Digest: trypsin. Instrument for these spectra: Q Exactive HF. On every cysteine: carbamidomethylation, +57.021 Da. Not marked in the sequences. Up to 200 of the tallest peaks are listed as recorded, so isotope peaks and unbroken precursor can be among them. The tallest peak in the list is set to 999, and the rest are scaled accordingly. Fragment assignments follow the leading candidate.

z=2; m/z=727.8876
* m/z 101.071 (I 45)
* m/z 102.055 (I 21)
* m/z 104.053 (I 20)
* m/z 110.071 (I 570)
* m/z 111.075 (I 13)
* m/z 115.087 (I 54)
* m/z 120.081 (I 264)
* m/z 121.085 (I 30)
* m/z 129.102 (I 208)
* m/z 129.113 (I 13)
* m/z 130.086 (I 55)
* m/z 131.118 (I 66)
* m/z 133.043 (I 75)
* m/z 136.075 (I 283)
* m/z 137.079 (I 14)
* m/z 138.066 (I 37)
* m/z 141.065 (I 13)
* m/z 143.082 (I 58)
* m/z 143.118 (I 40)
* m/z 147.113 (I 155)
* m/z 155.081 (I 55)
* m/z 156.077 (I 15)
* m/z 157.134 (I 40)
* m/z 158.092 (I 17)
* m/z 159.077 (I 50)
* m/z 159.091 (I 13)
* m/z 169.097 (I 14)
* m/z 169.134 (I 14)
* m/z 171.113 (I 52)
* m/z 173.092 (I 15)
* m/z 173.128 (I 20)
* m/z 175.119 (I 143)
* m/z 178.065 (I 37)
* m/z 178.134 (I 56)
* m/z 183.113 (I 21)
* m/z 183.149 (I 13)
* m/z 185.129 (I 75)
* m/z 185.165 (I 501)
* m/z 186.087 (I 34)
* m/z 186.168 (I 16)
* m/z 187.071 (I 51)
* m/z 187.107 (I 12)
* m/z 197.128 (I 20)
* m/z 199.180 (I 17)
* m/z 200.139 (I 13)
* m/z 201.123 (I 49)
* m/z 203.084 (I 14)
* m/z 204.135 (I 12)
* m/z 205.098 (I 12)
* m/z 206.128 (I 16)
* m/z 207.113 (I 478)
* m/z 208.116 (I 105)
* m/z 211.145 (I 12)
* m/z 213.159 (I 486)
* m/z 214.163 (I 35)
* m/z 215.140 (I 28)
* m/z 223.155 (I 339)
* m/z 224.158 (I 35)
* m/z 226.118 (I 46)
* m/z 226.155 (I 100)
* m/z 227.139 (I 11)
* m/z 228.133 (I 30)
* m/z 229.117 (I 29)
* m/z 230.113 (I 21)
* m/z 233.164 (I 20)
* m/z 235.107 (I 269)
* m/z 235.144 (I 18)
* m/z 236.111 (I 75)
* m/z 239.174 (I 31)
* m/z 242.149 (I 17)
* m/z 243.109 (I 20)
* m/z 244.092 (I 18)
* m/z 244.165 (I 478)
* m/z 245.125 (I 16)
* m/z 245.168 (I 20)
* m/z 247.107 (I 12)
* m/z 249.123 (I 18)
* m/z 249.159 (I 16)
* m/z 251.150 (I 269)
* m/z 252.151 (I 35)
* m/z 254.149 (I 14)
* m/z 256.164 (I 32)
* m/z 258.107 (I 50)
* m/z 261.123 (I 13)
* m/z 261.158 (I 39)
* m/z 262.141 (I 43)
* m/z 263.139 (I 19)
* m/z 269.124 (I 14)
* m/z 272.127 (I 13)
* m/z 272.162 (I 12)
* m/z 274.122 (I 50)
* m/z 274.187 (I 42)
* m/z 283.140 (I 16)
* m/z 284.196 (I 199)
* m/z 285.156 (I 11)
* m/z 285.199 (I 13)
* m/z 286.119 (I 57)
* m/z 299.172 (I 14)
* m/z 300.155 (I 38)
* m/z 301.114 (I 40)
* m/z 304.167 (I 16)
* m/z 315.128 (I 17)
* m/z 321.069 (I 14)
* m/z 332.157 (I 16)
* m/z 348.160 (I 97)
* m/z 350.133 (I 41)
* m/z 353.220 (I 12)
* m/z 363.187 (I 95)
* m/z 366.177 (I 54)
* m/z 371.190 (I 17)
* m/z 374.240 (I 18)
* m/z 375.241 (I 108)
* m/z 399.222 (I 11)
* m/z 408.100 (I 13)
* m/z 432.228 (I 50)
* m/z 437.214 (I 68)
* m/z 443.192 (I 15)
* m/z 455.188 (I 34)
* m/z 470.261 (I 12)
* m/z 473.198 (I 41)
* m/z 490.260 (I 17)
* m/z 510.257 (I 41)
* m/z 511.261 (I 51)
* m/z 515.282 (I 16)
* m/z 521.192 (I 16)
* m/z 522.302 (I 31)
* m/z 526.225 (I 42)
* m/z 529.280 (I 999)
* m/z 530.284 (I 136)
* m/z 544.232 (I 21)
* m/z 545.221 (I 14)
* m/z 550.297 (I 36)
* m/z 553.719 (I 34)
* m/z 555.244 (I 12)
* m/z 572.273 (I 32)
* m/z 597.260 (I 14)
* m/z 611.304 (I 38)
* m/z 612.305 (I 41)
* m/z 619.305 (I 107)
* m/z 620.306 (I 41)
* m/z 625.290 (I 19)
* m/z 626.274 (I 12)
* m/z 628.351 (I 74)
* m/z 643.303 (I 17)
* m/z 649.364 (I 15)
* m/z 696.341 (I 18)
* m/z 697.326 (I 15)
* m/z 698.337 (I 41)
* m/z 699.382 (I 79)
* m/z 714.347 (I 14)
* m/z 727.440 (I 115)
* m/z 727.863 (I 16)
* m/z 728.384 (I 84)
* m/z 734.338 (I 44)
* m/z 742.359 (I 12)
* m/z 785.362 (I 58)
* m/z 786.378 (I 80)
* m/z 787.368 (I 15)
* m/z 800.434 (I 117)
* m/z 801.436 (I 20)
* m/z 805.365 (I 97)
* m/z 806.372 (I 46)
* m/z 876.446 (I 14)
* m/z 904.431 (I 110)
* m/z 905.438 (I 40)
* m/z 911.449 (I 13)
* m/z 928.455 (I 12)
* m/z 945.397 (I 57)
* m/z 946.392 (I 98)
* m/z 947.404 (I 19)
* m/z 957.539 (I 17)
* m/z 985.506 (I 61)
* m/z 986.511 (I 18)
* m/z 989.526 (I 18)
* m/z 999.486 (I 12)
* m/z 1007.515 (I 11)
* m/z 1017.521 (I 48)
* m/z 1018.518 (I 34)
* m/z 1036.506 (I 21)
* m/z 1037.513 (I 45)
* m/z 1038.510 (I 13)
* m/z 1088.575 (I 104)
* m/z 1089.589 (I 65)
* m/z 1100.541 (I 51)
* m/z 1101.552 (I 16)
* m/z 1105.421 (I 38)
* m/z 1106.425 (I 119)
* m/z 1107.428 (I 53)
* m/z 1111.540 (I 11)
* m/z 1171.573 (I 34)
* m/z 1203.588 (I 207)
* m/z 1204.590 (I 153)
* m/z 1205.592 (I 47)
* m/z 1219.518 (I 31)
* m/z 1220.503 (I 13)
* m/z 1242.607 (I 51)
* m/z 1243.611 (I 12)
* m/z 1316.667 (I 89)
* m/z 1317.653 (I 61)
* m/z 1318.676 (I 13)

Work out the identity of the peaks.
147.113 [y1 +K]; 244.165 [y2 +P]; 432.228 [y4 +GM]; 529.280 [y5 +P]; 628.351 [y6 +V]; 699.382 [y7 +A]; 800.434 [y8 +T]; 985.506 [y10 +GQ]; 1100.541 [y11 +D]; 1171.573 [y12 +A]; 1242.607 [y13 +A]; 213.159 [b2 +VL]; 284.196 [b3 +A]; 470.261 [b5 +AD]; 129.102 [y1-H2O]; 130.086 [y1-NH3]; 226.155 [y2-H2O]; 227.139 [y2-NH3]; 185.165 [a2]; 244.092 [int. ADG]; 254.149 [int. VPG]; 256.164 [int. LAA]; 258.107 [int. AAD]; 272.162 [int. TAV]; 286.119 [int. PGM]; 301.114 [int. DGQ]; 315.128 [int. AADG]; 371.190 [int. LAAD]; 101.071 [imm. Q]; 104.053 [imm. M]; 186.168 [a2 M+1]; 214.163 [b2 M+1]; 245.168 [y2 M+1]; 285.199 [b3 M+1]; 530.284 [y5 M+1]; 801.436 [y8 M+1]; 986.511 [y10 M+1]; 1101.552 [y11 M+1]; 1243.611 [y13 M+1]

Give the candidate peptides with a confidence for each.
VLAADGQTAVPGMPK
Confidence: near certain, 99%
Probably co-isolated: SFICCSSTFTDK (2+, m/z 726.81): 235.107 [b2]; 262.141 [y2]; 363.187 [y3]; 510.257 [y4]; 611.304 [y5]; 698.337 [y6]; 785.362 [y7]; 945.397 [y8]; 1105.421 [y9]